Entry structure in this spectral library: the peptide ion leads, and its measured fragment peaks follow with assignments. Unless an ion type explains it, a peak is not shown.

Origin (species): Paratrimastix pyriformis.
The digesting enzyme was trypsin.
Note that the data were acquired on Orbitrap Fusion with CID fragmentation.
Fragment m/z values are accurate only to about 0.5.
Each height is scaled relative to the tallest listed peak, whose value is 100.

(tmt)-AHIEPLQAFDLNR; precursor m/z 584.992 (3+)
301.30, 2 (b_1)
340.90, 23 (b_4^2)
389.46, 25 (b_5^2)
402.36, 7 (y_3)
410.31, 3 (a_2)
432.45, 6 (y_7^2)
438.30, 12 (b_2)
439.23, 3 (b_2 M+1)
445.96, 19 (b_6^2)
510.08, 38 (b_7^2)
517.31, 7 (y_4)
518.33, 2 (y_4 M+1)
537.56, 100 (y_9^2)
545.58, 34 (b_8^2)
551.31, 6 (b_3)
552.35, 2 (b_3 M+1)
579.10, 12 (parent-H2O^3)
664.31, 17 (y_5)
665.35, 8 (y_5 M+1)
680.42, 61 (b_4)
681.46, 22 (b_4 M+1)
735.41, 25 (y_6)
736.48, 13 (y_6 M+1)
863.39, 16 (y_7)
864.56, 11 (y_7 M+1)
890.57, 4 (b_6)
891.58, 2 (b_6 M+1)
976.55, 2 (y_8)
1073.68, 7 (y_9)
Confidence in the match: high

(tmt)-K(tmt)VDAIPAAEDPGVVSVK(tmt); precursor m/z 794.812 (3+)
376.32, 8 (y_1)
401.50, 18 (b_3^2)
436.82, 5 (b_4^2)
458.00, 11 (y_7^2)
475.38, 6 (y_2)
493.29, 17 (b_5^2)
562.42, 20 (y_3)
563.50, 6 (y_3 M+1)
613.02, 10 (b_8^2)
661.44, 29 (y_4)
662.51, 9 (y_4 M+1)
699.66, 22 (y_12^2)
726.10, 2 (b_10-H2O^2)
735.18, 100 (b_10^2)
760.49, 3 (y_5)
801.49, 3 (b_3)
812.25, 14 (b_12^2)
817.55, 5 (y_6)
818.63, 2 (y_6 M+1)
861.31, 9 (b_13^2)
872.54, 2 (b_4)
911.41, 20 (b_14^2)
914.57, 36 (y_7)
915.75, 22 (y_7 M+1)
985.72, 19 (b_5)
986.79, 12 (b_5 M+1)
1029.64, 5 (y_8)
1030.66, 3 (y_8 M+1)
1158.74, 3 (y_9)
1159.80, 2 (y_9 M+1)
1353.89, 2 (b_9)
1355.03, 2 (b_9 M+1)
1397.91, 4 (y_12)
1468.97, 6 (b_10)
1470.01, 7 (b_10 M+1)
Confidence in the match: high

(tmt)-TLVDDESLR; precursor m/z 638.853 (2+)
331.27, 13 (b_1)
375.31, 23 (y_3)
376.22, 7 (y_3 M+1)
444.33, 12 (b_2)
504.29, 100 (y_4)
543.37, 16 (b_3)
619.27, 80 (y_5)
620.09, 5 (y_5 M+1)
629.93, 53 (parent-H2O^2)
658.35, 75 (b_4)
734.36, 7 (y_6)
755.43, 5 (b_5-H2O)
773.45, 93 (b_5)
833.35, 14 (y_7)
902.40, 24 (b_6)
946.46, 19 (y_8)
971.59, 11 (b_7-H2O)
989.54, 18 (b_7)
1084.60, 7 (b_8-H2O)
1102.69, 12 (b_8)
Confidence in the match: high

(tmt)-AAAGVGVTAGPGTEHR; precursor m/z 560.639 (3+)
312.22, 10 (y_2)
328.76, 11 (b_6^2)
348.80, 35 (y_6^2)
377.22, 36 (y_7^2)
412.84, 16 (y_8^2)
419.83, 67 (b_8-H2O^2)
428.85, 50 (b_8^2)
441.36, 8 (y_3)
455.30, 63 (b_9-H2O^2)
463.28, 35 (y_9^2)
492.82, 25 (b_10^2)
500.42, 9 (b_4)
512.79, 4 (y_10^2)
542.34, 10 (y_4)
554.72, 29 (parent-H2O^3)
599.32, 35 (y_5)
600.37, 4 (y_5 M+1)
656.33, 51 (b_6)
657.40, 5 (b_6 M+1)
678.42, 3 (y_6-H2O)
696.46, 74 (y_6)
753.45, 100 (y_7 or b_15^2)
755.44, 52 (b_7)
756.57, 5 (b_7 M+1)
824.34, 25 (y_8)
825.16, 5 (y_8 M+1)
856.51, 7 (b_8)
925.70, 25 (y_9)
927.58, 9 (b_9)
984.58, 13 (b_10)
Confidence in the match: high

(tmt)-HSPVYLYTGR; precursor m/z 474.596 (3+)
136.07, 5 (imm. Y)
232.27, 5 (y_2)
305.26, 7 (y_5^2)
325.79, 61 (b_4^2)
333.29, 23 (y_3)
367.23, 4 (b_1)
386.82, 27 (y_6^2)
407.35, 100 (b_5^2)
463.81, 74 (b_6^2)
468.68, 35 (parent-H2O^3)
484.77, 7 (y_8^2)
496.28, 91 (y_4)
497.26, 16 (y_4 M+1)
528.34, 4 (y_9^2)
545.43, 11 (b_7^2)
595.96, 5 (b_8^2)
609.30, 38 (y_5)
610.33, 7 (y_5 M+1)
650.41, 32 (b_4)
651.54, 4 (b_4 M+1)
772.43, 50 (y_6)
773.54, 9 (y_6 M+1)
813.51, 17 (b_5)
Confidence in the match: high

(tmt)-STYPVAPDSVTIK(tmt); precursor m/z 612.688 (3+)
376.38, 100 (y_1)
377.45, 7 (y_1 M+1)
424.68, 11 (b_6^2)
489.34, 26 (y_2)
494.84, 38 (y_7^2)
530.36, 10 (y_8^2)
574.34, 13 (b_9^2)
581.42, 11 (b_3)
590.40, 69 (y_3)
623.78, 17 (b_10^2)
665.35, 14 (b_11-H2O^2)
674.33, 42 (b_11^2)
721.97, 100 (b_12-H2O^2)
730.79, 32 (b_12^2)
777.55, 10 (b_5)
848.48, 55 (b_6)
849.60, 6 (b_6 M+1)
Confidence in the match: high